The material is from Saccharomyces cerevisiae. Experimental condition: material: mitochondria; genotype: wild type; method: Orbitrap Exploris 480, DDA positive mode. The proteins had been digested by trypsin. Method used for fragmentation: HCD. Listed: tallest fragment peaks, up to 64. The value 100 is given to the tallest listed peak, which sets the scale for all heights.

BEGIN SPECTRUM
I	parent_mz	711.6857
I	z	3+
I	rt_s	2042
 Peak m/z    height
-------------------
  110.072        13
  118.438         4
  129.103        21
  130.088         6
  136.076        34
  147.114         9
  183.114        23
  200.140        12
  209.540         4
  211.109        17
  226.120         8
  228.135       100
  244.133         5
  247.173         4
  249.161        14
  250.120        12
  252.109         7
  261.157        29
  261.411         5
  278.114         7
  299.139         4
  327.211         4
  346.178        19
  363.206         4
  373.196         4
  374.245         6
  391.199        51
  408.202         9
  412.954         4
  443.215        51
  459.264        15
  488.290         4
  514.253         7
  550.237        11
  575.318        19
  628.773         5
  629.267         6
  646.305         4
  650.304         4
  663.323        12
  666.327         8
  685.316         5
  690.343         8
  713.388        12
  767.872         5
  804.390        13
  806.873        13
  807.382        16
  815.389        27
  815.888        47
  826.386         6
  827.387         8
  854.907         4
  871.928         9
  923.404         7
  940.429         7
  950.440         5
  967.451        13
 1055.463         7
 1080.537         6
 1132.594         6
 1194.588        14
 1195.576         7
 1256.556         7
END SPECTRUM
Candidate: LNYIPSNHNLYNN[Deamidated]SNINK
Confidence: 98%
Theoretical neutral mass: 2132.0287 Da | Cleavages seen: 14 of 17 | Taxon: Saccharomyces cerevisiae | Observed mass: 2132.035 Da
Fragment matches: 110.07 (Imm-H) | 129.10 (y1-H2O) | 130.09 (y1-NH3) | 136.08 (Imm-Y) | 147.11 (y1) | 200.14 (a2) | 211.11 (b2-NH3) | 228.14 (b2) | 244.13 (y2-NH3) | 250.12 (int. NY-CO) | 252.11 (int. NH) | 261.16 (y2) | 278.11 (int. NY) | 299.14 (int. PSN) | 363.21 (a3) | 374.25 (y3) | 391.20 (b3) | 488.29 (y4) | 550.24 (int. PSNHN) | 575.32 (y5) | 663.32 (int. PSNHNL) | 666.33 (y11++) | 690.34 (y6) | 804.39 (y7) | 806.87 (y14-NH3++) | 807.38 (y14-NH3++ iso1) | 815.39 (y14++) | 815.89 (y14++ iso1) | 871.93 (y15++) | 967.45 (y8) | 1080.54 (y9) | 1194.59 (y10)